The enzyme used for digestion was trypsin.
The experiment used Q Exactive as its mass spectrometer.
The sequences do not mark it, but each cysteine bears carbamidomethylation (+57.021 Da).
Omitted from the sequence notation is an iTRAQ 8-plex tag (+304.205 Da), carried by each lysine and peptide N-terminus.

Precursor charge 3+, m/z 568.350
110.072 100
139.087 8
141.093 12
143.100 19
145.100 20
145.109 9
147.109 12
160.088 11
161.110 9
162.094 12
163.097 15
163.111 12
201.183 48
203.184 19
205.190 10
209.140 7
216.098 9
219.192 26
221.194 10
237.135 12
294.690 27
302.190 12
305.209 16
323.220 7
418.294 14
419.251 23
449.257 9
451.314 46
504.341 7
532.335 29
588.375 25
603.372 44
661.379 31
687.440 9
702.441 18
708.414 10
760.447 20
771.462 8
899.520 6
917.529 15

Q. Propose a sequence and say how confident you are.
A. NLAVSQVVHK (prob. 99%)

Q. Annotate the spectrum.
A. [(451.314, "y1"), (588.375, "y2"), (294.690, "y2++"), (687.440, "y3"), (419.251, "b1"), (532.335, "b2"), (603.372, "b3"), (702.441, "b4"), (917.529, "b6"), (771.462, "b5-H2O"), (899.520, "b6-H2O"), (504.341, "a2"), (209.140, "internal VH-CO"), (216.098, "internal SQ"), (237.135, "internal VH"), (110.072, "Imm-H"), (305.209, "intact tag")]

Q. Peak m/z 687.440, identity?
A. At m/z 687.440: y3, corresponding to the last 3 residues (VHK), charge 1+.

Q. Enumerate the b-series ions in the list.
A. b1, b2, b3, b4 and b6.

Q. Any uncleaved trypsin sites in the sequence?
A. No site was missed.